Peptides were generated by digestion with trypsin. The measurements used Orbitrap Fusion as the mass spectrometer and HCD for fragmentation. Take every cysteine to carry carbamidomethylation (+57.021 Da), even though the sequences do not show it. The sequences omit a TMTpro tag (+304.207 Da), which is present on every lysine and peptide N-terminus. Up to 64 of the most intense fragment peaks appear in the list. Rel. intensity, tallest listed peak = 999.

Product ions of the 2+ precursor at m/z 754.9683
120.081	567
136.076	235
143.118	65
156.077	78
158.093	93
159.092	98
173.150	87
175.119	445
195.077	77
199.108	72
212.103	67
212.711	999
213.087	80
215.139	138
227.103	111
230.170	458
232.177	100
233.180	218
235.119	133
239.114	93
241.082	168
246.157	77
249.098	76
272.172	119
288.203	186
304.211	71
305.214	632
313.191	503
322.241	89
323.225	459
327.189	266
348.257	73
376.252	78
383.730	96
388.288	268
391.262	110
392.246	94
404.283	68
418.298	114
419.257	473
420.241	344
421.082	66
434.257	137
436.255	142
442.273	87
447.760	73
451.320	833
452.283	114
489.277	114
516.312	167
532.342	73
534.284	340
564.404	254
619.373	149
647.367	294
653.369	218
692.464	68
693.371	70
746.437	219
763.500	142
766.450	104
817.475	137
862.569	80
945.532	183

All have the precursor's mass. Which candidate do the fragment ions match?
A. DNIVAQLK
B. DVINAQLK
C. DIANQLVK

Answer: A
How many b and y ions does each candidate match? 11 for A, 8 for B and 2 for C.

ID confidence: 99%
Fragment annotation: 305.214 = cleaved tag, 392.246 = a_1, 420.241 = b_1, 451.320 = y_1, 534.284 = b_2, 564.404 = y_2, 619.373 = a_3, 647.367 = b_3, 692.464 = y_3, 746.437 = b_4, 763.500 = y_4, 817.475 = b_5, 862.569 = y_5, 945.532 = b_6